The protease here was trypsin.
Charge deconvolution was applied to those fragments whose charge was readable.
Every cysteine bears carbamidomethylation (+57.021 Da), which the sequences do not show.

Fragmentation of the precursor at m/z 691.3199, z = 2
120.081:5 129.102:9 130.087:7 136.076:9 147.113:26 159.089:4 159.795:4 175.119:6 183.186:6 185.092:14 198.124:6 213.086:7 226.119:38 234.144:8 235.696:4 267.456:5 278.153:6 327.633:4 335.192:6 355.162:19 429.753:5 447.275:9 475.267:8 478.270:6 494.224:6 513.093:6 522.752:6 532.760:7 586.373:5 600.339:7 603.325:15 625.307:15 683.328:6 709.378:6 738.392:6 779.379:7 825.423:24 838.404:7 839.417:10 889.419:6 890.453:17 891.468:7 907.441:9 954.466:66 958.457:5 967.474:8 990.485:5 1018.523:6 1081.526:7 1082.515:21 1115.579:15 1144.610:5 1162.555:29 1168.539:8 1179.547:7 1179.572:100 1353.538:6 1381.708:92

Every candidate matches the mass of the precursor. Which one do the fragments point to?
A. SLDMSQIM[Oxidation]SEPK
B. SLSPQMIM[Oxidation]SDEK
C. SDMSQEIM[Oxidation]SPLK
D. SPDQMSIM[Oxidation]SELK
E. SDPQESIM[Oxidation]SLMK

The answer is E, SDPQESIM[Oxidation]SLMK.

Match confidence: 0.99
Fragment matches:
1179.572,y10+
954.466,y8+
226.119,int(PQ)
1162.555,y10-NH3+
147.113,y1+
825.423,y7+
1082.515,y9+
355.162,int(PQE)
1115.579,y10-CH4SO+
625.307,y5+
185.092,int(DP-CO)
129.102,y1-H2O+
532.760,y9-H2O++
213.086,int(DP)
130.087,y1-NH3+
198.124,int(PQ-CO)
278.153,y2+
1018.523,y9-CH4SO+
478.270,y4+
738.392,y6+